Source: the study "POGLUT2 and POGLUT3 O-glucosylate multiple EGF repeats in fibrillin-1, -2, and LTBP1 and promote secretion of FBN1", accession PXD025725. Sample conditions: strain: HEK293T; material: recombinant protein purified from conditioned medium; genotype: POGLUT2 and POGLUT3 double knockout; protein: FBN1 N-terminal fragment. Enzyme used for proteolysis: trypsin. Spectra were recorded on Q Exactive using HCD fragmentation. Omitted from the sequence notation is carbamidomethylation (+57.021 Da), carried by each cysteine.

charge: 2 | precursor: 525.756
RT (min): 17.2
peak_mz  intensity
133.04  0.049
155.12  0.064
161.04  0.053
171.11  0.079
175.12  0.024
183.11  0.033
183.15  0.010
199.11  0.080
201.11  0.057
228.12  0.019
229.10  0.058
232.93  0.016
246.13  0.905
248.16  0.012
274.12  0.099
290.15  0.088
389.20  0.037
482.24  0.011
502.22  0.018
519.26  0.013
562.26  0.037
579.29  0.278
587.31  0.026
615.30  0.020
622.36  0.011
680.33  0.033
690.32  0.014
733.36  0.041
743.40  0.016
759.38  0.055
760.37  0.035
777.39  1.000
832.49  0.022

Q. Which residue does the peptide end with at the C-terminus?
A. R (arginine).

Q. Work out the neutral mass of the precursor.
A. That works out to 1049.497 Da: (m/z − 1.00728) × 2.

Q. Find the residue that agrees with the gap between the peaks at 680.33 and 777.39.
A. Subtraction gives 97.06, which matches the residue mass of proline (P) (97.05).

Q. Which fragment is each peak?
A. 777.39 y7 | 246.13 a2 | 579.29 y5 | 274.12 b2 | 290.15 y5^2 | 199.11 int. PT | 171.11 int. PT-28 | 759.38 y7-18 | 133.04 a1 | 562.26 y5-17 | 389.20 y7^2 | 680.33 y6 | 175.12 y1 | 482.24 y4

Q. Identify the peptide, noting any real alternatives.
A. CIPTPGSYR, probability 0.99

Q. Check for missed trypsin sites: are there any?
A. No, none.